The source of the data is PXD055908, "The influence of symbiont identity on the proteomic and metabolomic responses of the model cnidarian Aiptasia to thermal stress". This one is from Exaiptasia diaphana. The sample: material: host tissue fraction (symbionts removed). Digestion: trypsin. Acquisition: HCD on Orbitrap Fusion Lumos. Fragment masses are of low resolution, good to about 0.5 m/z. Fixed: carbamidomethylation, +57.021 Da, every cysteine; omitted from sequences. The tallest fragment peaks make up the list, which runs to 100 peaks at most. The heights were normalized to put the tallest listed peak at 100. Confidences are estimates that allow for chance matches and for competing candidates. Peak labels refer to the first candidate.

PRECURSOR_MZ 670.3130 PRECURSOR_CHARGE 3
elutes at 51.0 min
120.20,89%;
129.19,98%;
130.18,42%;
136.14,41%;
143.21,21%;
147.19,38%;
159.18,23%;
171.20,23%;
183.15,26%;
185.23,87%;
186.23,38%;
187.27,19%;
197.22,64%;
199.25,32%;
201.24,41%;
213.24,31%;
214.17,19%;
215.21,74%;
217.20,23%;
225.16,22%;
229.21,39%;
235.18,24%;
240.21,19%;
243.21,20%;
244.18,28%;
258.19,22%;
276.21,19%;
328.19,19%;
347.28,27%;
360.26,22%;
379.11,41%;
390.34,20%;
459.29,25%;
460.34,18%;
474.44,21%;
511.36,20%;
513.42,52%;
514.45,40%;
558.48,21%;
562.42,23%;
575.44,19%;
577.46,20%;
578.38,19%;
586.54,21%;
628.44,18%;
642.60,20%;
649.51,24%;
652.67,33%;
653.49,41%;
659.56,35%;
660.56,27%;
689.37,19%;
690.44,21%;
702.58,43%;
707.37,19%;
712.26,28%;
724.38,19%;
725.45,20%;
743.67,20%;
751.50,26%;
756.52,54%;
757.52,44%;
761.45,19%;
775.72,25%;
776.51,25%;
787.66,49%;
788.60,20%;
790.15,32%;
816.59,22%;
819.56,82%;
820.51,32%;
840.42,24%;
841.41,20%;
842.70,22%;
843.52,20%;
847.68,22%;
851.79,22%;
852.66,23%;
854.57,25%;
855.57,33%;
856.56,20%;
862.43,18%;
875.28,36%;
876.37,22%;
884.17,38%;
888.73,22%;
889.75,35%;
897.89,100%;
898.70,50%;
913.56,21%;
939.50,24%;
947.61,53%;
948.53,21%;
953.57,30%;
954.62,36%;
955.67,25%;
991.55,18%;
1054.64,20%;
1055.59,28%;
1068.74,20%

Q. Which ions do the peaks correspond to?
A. y1 = 147.19, y2 = 276.21, y3 = 347.28, y5 = 575.44, y6 = 690.44, y8 = 947.61, y8(2+) = 474.44, y12(2+) = 702.58, y15(2+) = 884.17, b2 = 243.21, b4 = 459.29, y1-H2O = 129.19, a2 = 215.21, y7 or y14(2+) = 819.56, y8+i = 948.53

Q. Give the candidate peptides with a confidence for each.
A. ELESM(ox)VDELKEDIDAEK
Estimated probability: 0.99

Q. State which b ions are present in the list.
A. b2 and b4.